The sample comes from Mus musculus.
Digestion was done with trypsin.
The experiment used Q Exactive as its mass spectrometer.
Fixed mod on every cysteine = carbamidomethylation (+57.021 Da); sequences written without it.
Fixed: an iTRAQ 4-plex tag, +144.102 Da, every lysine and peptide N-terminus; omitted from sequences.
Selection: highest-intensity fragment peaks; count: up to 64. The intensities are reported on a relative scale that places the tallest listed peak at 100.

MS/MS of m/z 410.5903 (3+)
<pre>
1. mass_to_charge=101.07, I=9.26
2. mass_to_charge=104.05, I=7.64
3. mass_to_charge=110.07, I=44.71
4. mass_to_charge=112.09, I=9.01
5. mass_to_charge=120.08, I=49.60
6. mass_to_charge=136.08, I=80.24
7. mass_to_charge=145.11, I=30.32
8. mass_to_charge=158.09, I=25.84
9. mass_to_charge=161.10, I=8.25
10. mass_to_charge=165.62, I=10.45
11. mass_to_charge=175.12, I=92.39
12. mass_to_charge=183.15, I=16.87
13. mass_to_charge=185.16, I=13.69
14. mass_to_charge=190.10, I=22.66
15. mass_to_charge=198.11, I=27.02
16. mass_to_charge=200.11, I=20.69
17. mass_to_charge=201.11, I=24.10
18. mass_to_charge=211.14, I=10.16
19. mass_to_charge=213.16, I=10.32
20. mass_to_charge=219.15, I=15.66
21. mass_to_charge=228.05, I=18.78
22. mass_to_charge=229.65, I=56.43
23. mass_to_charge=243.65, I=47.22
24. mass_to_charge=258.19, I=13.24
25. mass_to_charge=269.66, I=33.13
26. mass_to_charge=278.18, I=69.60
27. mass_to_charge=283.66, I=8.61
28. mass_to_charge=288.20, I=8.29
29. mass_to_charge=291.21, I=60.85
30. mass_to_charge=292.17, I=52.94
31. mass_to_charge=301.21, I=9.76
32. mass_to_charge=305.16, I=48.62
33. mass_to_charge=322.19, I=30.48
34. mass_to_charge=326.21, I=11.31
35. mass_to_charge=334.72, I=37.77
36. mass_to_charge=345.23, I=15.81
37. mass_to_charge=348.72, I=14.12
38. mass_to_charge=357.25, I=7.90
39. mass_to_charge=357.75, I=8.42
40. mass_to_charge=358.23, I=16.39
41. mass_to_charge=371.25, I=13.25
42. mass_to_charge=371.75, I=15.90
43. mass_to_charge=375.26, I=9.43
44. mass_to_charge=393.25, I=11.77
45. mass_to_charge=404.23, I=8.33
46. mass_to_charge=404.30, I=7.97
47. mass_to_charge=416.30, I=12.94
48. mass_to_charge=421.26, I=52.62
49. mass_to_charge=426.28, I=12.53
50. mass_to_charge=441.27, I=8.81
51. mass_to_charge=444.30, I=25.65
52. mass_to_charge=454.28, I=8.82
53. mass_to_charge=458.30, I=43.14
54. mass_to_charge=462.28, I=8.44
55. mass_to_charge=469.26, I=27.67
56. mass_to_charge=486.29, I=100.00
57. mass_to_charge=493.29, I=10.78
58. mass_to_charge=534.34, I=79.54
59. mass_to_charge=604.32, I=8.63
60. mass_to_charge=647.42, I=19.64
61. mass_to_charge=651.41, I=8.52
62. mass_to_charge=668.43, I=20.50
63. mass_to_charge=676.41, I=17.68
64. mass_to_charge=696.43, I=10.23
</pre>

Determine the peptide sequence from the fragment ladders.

Precursor m/z 410.5903 at 3+ works out to 1228.749 Da neutral mass.

y-ion ladder, read starting at the C-terminus, from H2O plus a proton (19.018):
y1 175.12: +156.10 = R
y2 322.19: +147.07 = F
y3 421.26: +99.07 = V
y4 534.34: +113.08 = L/I
y5 647.42: +113.08 = L/I
Last y ion to whole peptide (MH+): 582.34 = an unassigned stretch

b-ion ladder, read starting at the N-terminus, from a single proton (1.007):
b1 301.21: +300.20 = R with the terminal +144.10
b2 358.23: +57.02 = G
b3 486.29: +128.06 = Q
b5 696.43: +210.14 = a gap that fits L/I + P (order open)

Across the two ladders, b 486.29 to the complement of y 647.42: 97.05 = P

Matched peptide: RGQPLLVFR. Calculated mass: 1228.753 Da. The ladders do not distinguish L from I.

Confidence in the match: 0.99
Matched peaks: 175.12 [y1] | 322.19 [y2] | 421.26 [y3] | 534.34 [y4] | 647.42 [y5] | 301.21 [b1] | 358.23 [b2] | 486.29 [b3] | 243.65 [b3++] | 292.17 [b4++] | 696.43 [b5] | 348.72 [b5++] | 158.09 [y1-NH3] | 305.16 [y2-NH3] | 404.23 [y3-NH3] | 469.26 [b3-NH3] | 283.66 [b4-NH3++] | 458.30 [a3] | 668.43 [a5] | 183.15 [int. PL-CO] | 185.16 [int. LV-CO] | 211.14 [int. PL] | 213.16 [int. LV] | 101.07 [imm. Q] | 112.09 [imm. R-NH3] | 120.08 [imm. F] | 145.11 [intact tag]